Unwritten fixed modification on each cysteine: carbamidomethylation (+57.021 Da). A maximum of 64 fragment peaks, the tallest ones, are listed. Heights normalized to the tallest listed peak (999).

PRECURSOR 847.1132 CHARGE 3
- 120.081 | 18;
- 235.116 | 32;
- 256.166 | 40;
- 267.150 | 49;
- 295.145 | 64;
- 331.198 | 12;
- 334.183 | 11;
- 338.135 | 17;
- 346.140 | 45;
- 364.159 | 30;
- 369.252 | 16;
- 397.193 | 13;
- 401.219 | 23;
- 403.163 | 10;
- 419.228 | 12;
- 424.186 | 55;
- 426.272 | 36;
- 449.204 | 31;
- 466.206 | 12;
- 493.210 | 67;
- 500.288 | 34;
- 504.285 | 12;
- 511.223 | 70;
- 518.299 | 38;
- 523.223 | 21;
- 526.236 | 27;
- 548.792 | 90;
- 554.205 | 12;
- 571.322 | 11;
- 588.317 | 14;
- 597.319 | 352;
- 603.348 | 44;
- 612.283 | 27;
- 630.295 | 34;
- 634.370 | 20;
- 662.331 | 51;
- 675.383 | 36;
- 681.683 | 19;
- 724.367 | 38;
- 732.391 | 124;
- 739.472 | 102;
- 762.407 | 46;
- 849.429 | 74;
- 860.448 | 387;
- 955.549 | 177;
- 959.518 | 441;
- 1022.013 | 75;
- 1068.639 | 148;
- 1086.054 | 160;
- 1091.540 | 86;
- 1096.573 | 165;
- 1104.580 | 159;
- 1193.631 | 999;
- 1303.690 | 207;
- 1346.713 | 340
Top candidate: [Carbamyl]-VILGAHQEVNLEPHVQEIEVSR
ID confidence: 85%
Runners-up: other, 15%
PTMs: carbamylation on the N-terminus
Formula: C110H179N33O36
Share of listed intensity explained: 68%
Cleavages seen: 12 of 21
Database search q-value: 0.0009
Source protein: Plasminogen (PLG, P00747)
Measured neutral mass: 2538.318 Da
Ion assignments:
603.348 → y5
732.391 → y6 +E
860.448 → y7 +Q
959.518 → y8 +V
1096.573 → y9 +H
548.792 → y9++
1193.631 → y10 +P
597.319 → y10++
1022.013 → y17++
1086.054 → y19++ +GA
724.367 → y19+++
256.166 → b2 +[Carbamyl]-VI
369.252 → b3 +L
426.272 → b4 +G
634.370 → b6 +AH
1104.580 → b10
1346.713 → b12 +LE
588.317 → y10-H2O++
364.159 → internal-EPH
466.206 → internal-AHQE

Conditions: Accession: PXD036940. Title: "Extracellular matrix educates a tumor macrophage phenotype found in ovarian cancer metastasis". Source species: Homo sapiens. The study asks whether the tumor extracellular matrix directly educates tumor-associated macrophage phenotypes in ovarian cancer omental metastasis. Patient metastatic tissues were decellularized, and their ECM composition was profiled by ECM-focused proteomics; these profiles were grouped into ECM composition groups and related to disease score and immune cell counts. Monocytes were then cultured on the decellularized tissues. Recorded for this sample: clinical group: ovarian cancer metastasis; extract: ECM enrichment, urea solubilization, trypsin digest. Proteolytic enzyme: trypsin. What were the spectra measured on? Q Exactive.